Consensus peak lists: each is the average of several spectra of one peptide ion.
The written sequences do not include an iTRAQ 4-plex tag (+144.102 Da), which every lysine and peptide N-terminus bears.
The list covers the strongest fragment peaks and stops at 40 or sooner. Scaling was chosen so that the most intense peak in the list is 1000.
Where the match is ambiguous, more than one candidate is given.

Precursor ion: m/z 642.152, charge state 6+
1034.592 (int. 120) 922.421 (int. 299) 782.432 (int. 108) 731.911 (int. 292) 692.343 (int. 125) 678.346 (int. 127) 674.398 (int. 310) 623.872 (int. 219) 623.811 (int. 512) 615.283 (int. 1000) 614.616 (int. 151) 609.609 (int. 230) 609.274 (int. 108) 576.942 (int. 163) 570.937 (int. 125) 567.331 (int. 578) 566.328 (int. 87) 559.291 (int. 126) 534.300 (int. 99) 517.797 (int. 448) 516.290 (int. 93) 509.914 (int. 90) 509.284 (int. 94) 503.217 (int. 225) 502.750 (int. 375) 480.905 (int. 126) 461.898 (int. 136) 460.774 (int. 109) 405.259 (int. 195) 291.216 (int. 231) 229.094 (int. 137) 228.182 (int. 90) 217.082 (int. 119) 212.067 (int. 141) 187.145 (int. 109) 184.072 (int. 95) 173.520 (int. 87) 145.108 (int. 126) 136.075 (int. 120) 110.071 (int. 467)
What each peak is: 291.216 (y1) | 405.259 (y2) | 534.300 (y3) | 460.774 (y5^2) | 1034.592 (y6) | 517.797 (y6^2) | 567.331 (y7^2) | 623.872 (y8^2) | 674.398 (y9^2) | 731.911 (y10^2) | 782.432 (y11^2) | 502.750 (b6^2) | 559.291 (b7^2) | 623.811 (b8^2) | 692.343 (b9^2) | 461.898 (b9^3) | 480.905 (b10^3) | 509.914 (b11^3) | 576.942 (b13^3) | 922.421 (b14^2) | 615.283 (b14^3) | 516.290 (y3-H2O) | 509.284 (y6-NH3^2) | 217.082 (int(TD)) | 229.094 (int(NN)) | 110.071 (Imm-H) | 145.108 (intact tag)
Proposed sequence: NEDNKDLEHGSSNDVNNNTDTLVNNKENK - 0.99
Mods: only the fixed ones | Formula: C145[13C]12H255N47[15N]4O61 | Monoisotopic mass: 3846.8703 Da | Intensity explained: 80% | Bonds covered: 18 of 28 | From protein: Surface protein P113 (P113, Q8ILP3) | Stretches of unproven order: N1-D6, S12-N13, V15-N18, N25-K26

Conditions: Sample species: Plasmodium falciparum. Fragment ions were generated by HCD.